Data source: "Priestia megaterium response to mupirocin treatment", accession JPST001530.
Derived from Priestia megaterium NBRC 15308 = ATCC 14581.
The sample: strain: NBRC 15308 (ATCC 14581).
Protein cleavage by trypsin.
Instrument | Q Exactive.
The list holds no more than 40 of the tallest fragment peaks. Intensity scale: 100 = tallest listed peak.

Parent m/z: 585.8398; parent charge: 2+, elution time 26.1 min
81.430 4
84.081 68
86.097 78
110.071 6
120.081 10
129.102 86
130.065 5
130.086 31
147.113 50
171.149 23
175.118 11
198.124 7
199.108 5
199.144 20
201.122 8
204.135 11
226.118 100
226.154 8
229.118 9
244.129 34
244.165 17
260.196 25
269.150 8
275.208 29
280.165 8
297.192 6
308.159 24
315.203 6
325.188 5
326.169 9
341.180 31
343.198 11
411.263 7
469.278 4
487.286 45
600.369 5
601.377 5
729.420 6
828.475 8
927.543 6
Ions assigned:
147.113,y1
275.208,y2
487.286,y4
600.369,y5
729.420,y6
828.475,y7
927.543,y8
244.129,b3
343.198,b4
129.102,y1-H2O
130.086,y1-NH3
469.278,y4-H2O
226.118,b3-H2O
325.188,b4-H2O
315.203,a4
171.149,internal-VV-CO
199.144,internal-VV
201.122,internal-VE-CO
229.118,internal-VE
326.169,internal-IPD
341.180,internal-PDK
84.081,immonium K-NH3
86.097,immonium L/I
Assignment: GSVVVEIPDKK, secure
Modifications: none
Formula: C52H91N13O17
Mass error: -0.5 ppm
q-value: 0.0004
Protein match: Uncharacterized protein (BG04_2976, A0A0B6AWX0)
Protein's organism: Priestia megaterium
Neutral mass: 1169.665 Da